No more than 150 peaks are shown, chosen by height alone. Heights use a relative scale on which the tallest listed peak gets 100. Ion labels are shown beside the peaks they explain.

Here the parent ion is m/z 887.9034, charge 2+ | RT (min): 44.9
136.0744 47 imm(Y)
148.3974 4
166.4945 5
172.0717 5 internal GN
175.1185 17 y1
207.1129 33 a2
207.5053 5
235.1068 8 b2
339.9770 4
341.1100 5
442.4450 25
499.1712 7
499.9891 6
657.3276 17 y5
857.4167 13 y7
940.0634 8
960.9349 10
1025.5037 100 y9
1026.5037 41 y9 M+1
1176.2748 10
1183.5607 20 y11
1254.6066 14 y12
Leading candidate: AYGNDAGTPAAEYGYVR
Confidence in the match: very likely
Other candidates: none found
Modified residues: none
Elemental formula: C78H111N21O27
Theoretical neutral mass: 1773.7958 Da
Bond coverage: 7 of 16
Neutral mass: 1773.792 Da
Order taken from the database: A1-Y2, G3-D5, G7-T8, P9-A10, A11-E12, Y13-V16

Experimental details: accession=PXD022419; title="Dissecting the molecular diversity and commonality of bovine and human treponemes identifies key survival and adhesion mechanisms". Digestion: trypsin. Instrument: Q Exactive.